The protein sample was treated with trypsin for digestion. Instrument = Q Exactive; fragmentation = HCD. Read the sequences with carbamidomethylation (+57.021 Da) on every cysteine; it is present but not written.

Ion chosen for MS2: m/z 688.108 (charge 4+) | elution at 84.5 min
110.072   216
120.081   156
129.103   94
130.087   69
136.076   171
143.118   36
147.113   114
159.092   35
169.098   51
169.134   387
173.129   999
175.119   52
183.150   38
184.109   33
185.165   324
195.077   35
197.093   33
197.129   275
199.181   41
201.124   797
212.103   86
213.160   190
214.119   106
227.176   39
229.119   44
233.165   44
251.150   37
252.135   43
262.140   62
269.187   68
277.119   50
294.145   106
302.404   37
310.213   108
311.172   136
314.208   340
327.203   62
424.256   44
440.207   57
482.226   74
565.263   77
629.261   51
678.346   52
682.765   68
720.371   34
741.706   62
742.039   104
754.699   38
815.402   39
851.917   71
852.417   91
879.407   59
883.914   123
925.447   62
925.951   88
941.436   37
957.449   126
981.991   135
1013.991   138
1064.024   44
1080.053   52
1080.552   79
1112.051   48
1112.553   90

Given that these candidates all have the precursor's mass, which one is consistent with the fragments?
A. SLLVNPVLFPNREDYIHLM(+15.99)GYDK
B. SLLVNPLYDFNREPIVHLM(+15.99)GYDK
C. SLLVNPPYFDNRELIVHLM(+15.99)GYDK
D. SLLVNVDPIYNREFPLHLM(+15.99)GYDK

Chosen: A (SLLVNPVLFPNREDYIHLM(+15.99)GYDK). Ion matches (b and y): 13 for A, 11 for B, 10 for C and 10 for D.

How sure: 0.99
Fragment ions:
110.072 imm H
120.081 imm F
129.103 y1-H2O
130.087 y1-NH3
136.076 imm Y
147.113 y1
169.134 internal PV-CO
173.129 a2
184.109 internal NP-CO
185.165 internal LV-CO
197.129 internal PV
199.181 internal LL-CO
201.124 b2
212.103 internal NP
213.160 internal LV
214.119 internal VN
227.176 internal LL
251.150 internal IH
262.140 y2
310.213 internal PVL
311.172 internal VNP
314.208 b3
327.203 internal LVN
424.256 internal LVNP
440.207 y7++
482.226 y4
565.263 y5-CH4SO
629.261 y5
678.346 y6-CH4SO
741.706 y18+++
742.039 y18+++ iso1
815.402 y7-CH4SO
851.917 y14-CH4SO++
852.417 y14-CH4SO++ iso1
879.407 y7
883.914 y14++
925.447 y15-CH4SO++
925.951 y15-CH4SO++ iso1
957.449 y15++
981.991 y16-CH4SO++
1013.991 y16++
1080.053 y18-CH4SO++
1080.552 y18-CH4SO++ iso1
1112.051 y18++
1112.553 y18++ iso1